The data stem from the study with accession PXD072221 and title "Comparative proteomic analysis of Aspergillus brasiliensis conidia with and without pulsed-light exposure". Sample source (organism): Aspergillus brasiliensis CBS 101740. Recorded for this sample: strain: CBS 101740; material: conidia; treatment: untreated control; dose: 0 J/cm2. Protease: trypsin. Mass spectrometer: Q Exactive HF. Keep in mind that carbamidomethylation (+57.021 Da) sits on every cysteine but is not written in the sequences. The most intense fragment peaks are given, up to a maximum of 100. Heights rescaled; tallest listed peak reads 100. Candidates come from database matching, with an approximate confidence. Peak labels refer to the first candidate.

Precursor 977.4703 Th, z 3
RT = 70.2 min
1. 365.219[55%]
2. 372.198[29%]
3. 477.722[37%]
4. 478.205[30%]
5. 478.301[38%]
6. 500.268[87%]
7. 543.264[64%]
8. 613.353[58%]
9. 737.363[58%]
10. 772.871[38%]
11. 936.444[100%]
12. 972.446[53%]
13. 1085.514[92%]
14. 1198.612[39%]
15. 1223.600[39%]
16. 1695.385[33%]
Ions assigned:
737.363,y6
936.444,y8 +AQ
1223.600,y11 +TSV
972.446,b9
1085.514,b10 +L
543.264,b10++
1198.612,b11 +L
772.871,b14++ +SQM
477.722,b9-H2O++
Sequence: HASTVEM(ox)TVLLSQMYTSVAQGYQNQK - probable
PTMs: oxidation on M7 | Calculated monoisotopic mass: 2929.3950 Da | Bonds covered: 7 of 25 | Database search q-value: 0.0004 | Protein: Nephrocystin 3-like N-terminal domain-containing protein (ASPBRDRAFT_211648, A0A1L9U3L0) | Residues: 1889-1914 | Taxon: Aspergillus brasiliensis